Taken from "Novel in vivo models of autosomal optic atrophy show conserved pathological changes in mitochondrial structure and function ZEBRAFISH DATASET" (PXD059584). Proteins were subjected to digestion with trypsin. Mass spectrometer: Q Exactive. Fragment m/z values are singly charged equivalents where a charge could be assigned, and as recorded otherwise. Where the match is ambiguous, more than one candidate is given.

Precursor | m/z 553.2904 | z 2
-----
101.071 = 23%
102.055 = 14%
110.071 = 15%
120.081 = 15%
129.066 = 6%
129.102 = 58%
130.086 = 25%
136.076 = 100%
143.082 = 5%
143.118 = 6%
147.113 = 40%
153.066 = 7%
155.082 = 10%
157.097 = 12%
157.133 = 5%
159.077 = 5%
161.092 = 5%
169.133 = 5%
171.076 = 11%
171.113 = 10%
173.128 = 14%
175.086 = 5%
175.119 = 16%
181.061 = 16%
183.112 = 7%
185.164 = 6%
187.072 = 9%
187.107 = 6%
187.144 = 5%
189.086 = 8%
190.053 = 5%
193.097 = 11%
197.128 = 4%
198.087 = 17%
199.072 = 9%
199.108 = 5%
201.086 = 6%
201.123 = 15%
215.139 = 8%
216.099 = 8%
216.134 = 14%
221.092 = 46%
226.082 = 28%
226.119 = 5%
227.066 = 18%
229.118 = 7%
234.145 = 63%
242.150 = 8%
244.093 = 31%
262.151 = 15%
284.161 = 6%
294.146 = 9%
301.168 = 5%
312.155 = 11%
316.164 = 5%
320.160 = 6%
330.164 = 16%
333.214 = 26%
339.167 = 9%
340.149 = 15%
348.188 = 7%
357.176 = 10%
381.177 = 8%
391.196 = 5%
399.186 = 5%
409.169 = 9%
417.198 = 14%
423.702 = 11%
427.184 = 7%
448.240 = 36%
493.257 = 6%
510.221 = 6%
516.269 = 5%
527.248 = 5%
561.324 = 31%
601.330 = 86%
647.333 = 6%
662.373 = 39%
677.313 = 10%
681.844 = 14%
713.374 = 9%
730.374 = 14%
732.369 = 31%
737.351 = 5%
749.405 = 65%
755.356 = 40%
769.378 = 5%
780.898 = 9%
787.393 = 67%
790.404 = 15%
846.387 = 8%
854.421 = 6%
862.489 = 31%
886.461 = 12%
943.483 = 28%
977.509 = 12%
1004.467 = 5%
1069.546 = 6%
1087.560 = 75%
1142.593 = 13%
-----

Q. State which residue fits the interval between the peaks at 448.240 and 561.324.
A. Difference 113.084, in line with leucine or isoleucine (L/I) (residue mass 113.084).

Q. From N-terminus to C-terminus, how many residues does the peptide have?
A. It contains 10 residues.

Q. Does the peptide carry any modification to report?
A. None to report.

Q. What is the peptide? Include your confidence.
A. QDLSTLDVSK
Confidence: very strong
Lower-ranked matches: none close

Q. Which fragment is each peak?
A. 749.405 (y7), 234.145 (y2), 129.102 (y1-H2O), 755.356 (b7-H2O), 147.113 (y1), 662.373 (y6), 448.240 (y4), 862.489 (y8), 244.093 (b2), 561.324 (y5), 226.082 (b2-H2O), 333.214 (y3), 130.086 (y1-NH3), 101.071 (a1), 227.066 (b2-NH3), 330.164 (int TLD), 340.149 (b3-NH3), 216.134 (y2-H2O), 417.198 (int DLST), 977.509 (y9), 312.155 (int TLD-H2O), 357.176 (b3), 339.167 (b3-H2O), 216.099 (a2), 427.184 (b4-NH3), 854.421 (b8-H2O), 527.248 (b5-H2O)

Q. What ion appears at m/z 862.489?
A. Ion: y8. m/z: 862.489. Corresponds to the last 8 residues (LSTLDVSK), charge 1+.

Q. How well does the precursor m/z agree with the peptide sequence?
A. Theory gives m/z 553.2904; the error is then 0.0 ppm.

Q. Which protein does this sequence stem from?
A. Eukaryotic translation initiation factor 2 subunit 3 (eif2s3, F1QGW6), residues 18 to 27.

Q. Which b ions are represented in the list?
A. b2 and b3.